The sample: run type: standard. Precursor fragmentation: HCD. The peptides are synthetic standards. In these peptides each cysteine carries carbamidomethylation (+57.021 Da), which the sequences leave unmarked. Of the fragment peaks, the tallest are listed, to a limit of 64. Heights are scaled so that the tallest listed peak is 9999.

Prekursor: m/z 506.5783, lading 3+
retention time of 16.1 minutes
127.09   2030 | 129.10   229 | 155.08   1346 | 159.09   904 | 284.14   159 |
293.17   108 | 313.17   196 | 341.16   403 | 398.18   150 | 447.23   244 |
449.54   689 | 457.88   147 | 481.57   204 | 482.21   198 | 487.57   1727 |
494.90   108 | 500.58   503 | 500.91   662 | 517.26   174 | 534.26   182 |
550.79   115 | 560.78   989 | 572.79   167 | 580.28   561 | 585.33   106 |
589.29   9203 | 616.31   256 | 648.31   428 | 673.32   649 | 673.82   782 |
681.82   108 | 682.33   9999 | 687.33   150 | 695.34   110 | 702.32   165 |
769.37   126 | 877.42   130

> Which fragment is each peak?
127.09 -> a2, 155.08 -> b2, 159.09 -> Imm-W, 284.14 -> PW internal, 313.17 -> a3, 341.16 -> b3, 398.18 -> b4, 447.23 -> y4, 487.57 -> y15 3+, 500.58 -> precursor-H2O 3+, 500.91 -> precursor-NH3 3+, 517.26 -> y11 2+, 534.26 -> y5, 560.78 -> y12 2+, 580.28 -> y13-H2O 2+, 589.29 -> y13 2+, 648.31 -> y7, 673.32 -> y14-H2O 2+, 673.82 -> y14-NH3 2+, 682.33 -> y14 2+, 769.37 -> b8, 877.42 -> y10

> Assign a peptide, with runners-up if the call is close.
GPWGSRAGTGGSSQGR (very high)